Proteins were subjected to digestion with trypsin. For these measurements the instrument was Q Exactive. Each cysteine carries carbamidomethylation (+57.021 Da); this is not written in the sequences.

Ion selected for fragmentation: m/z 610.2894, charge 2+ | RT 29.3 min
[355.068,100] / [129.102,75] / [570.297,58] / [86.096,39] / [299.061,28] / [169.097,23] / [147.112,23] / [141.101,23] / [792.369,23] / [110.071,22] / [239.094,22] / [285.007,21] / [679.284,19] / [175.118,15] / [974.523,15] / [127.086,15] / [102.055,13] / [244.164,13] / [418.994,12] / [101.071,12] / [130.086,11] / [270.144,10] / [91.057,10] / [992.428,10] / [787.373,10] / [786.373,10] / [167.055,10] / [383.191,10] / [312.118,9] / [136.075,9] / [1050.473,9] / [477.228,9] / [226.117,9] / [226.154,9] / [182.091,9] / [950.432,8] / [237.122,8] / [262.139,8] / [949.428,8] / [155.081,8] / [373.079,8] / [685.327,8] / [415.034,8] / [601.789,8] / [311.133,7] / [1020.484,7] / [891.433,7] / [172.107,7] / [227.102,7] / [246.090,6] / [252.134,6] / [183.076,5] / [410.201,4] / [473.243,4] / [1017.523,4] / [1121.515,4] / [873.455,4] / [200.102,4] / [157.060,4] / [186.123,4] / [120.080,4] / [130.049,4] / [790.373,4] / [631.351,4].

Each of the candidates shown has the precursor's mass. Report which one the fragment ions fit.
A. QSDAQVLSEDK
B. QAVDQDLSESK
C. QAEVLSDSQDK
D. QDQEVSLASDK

C, sequence QAEVLSDSQDK. Series b and y, matched ions: 2 for A, 3 for B, 8 for C and 2 for D.

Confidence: very likely
Peaks accounted for:
* 86.096 = immonium L/I
* 101.071 = a1
* 102.055 = immonium E
* 129.102 = y1-H2O
* 130.086 = y1-NH3
* 147.112 = y1
* 172.107 = a2
* 182.091 = b2-H2O
* 183.076 = b2-NH3
* 200.102 = b2
* 262.139 = y2
* 311.133 = b3-H2O
* 312.118 = b3-NH3
* 410.201 = b4-H2O
* 477.228 = y4
* 679.284 = y6
* 792.369 = y7
* 891.433 = y8
* 1020.484 = y9